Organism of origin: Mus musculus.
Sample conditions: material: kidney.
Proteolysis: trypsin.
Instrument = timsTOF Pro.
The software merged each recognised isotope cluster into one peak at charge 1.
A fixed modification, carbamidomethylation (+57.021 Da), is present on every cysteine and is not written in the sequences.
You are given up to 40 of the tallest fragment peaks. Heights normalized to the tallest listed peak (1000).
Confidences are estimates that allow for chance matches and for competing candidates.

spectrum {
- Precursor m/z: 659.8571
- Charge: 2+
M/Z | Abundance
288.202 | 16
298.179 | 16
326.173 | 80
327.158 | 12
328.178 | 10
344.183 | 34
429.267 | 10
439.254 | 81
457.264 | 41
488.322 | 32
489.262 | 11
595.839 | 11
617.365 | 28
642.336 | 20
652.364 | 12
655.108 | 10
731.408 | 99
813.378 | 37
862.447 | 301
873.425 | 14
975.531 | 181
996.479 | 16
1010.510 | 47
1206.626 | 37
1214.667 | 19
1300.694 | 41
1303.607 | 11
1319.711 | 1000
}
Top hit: EK[hydroxyisobutyryl]IMNESILR
P(correct): 90%
Modifications: hydroxyisobutyrylation on K2; Calculated monoisotopic mass: 1317.6962 Da; Precursor mass error: +2.6 ppm; Explained intensity: 43%; Bonds covered: 6 of 9; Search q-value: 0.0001; Protein match: Antiviral innate immune response receptor RIG-I (Rigi, Q6Q899); Precursor neutral mass: 1317.700 Da; Residues the ladder does not order: E1-K2, S7-I8, L9-R10
Identified fragments:
862.45 y_7
975.53 y_8
731.41 y_6
439.25 b_3-H2O
326.17 b_2-H2O
457.26 b_3
813.38 b_6-H2O
344.18 b_2
488.32 y_4
617.37 y_5
288.20 y_2
327.16 b_2-NH3
429.27 a_3